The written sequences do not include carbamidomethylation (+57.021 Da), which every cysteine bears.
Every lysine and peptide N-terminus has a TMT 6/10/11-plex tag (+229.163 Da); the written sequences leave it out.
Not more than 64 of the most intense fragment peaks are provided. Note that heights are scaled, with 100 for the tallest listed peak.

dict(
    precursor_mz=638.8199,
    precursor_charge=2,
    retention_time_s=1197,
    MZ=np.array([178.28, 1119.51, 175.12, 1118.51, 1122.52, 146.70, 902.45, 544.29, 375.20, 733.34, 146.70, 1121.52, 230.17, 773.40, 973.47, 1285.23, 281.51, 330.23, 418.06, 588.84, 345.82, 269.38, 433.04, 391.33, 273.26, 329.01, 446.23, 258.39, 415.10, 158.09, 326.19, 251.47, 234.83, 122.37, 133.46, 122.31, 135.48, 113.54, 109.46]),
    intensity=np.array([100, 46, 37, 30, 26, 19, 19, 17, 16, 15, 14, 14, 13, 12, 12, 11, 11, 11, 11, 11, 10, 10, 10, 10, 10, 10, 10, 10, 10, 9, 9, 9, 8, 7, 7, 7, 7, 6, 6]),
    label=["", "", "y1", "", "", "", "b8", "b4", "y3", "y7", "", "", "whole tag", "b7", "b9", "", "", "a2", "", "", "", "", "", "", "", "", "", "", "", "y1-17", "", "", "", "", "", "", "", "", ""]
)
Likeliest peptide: GAGEAGTEAER (99%)
Chemical formula: C48[13C]4H86N15[15N]O21
Calculated monoisotopic mass: 1275.6258 Da
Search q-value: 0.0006
Source protein: Fibrinogen alpha chain (FGA, A0A8I3NBI4)
Measured neutral mass: 1275.625 Da

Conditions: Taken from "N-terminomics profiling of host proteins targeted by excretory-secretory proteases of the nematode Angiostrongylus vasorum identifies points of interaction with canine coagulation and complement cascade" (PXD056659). Species listed for the study: Canis lupus familiaris and Angiostrongylus vasorum. Sample conditions: material: serum; health: healthy; tmt channels: Angiostrongylus vasorum ESP-treated and PBS control, 5 dogs each; extract: post-polymer N-terminal peptides (TAILS). Proteins were subjected to digestion with trypsin. Peptides were fragmented with HCD and the spectra were recorded on Orbitrap Fusion Lumos.